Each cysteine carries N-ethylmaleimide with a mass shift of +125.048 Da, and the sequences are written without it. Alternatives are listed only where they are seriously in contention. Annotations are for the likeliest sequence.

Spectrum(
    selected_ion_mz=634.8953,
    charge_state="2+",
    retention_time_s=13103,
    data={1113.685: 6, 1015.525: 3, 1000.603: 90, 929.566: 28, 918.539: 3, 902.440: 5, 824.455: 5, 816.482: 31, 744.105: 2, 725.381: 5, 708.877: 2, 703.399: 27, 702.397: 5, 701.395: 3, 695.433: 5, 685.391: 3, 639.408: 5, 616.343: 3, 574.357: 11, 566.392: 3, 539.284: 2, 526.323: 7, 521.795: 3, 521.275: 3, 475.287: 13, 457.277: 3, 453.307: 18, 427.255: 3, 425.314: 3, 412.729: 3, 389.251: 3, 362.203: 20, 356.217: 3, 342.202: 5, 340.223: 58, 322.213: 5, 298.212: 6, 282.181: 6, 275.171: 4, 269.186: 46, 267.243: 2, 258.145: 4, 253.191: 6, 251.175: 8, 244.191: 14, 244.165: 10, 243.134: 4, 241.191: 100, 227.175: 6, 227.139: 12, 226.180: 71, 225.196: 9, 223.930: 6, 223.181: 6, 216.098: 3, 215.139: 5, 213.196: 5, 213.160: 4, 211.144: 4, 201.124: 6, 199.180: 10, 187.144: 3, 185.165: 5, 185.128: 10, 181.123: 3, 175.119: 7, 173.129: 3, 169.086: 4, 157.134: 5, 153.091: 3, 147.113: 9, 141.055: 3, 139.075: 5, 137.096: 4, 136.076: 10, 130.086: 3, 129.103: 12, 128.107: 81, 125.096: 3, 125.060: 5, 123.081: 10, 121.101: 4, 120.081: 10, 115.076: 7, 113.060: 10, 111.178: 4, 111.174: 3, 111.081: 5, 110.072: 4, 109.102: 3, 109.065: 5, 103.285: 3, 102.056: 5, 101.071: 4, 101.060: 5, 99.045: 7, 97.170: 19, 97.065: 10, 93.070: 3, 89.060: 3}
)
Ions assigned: y(1) +K at 147.11; y(2) +Q at 275.17; y(3) +S at 362.20; y(4) +L at 475.29; y(5) +V at 574.36; y(6) +E at 703.40; y(7) +I at 816.48; y(8) +L at 929.57; y(9) +A at 1000.60; y(10) +I at 1113.69; b(2) +[Acetyl]-LI at 269.19; b(3) +A at 340.22; b(4) +L at 453.31; b(5) +I at 566.39; b(6) +E at 695.43; y(1)-H2O at 129.10; y(1)-NH3 at 130.09; y(2)-NH3 at 258.15; y(4)-H2O at 457.28; y(6)-H2O at 685.39; b(2)-H2O at 251.18; b(3)-H2O at 322.21; a(1) at 128.11; a(2) at 241.19; a(4) at 425.31; int. IA-CO at 157.13; int. LS-CO at 173.13; int. IA at 185.13; int. VL-CO at 185.17; int. LI-CO at 199.18; int. LS at 201.12; int. VL at 213.16; int. IE-CO at 215.14; int. SQ at 216.10; int. LI at 227.18; int. IE at 243.13; int. IAL at 298.21; int. IEV at 342.20; int. LIE at 356.22; int. ALIE at 427.26; imm. Q at 101.07; imm. E at 102.06
Candidates, best first:
1) [Acetyl]-LIALIEVLSQK (0.80)
Neutral mass: 1267.776 Da

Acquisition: Species sampled: Drosophila melanogaster. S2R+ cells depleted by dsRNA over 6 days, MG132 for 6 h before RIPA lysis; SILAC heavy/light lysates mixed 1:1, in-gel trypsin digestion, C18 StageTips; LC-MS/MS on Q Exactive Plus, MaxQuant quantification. Digestion enzyme: trypsin. The instrument was Q Exactive Plus, and the fragmentation method was HCD.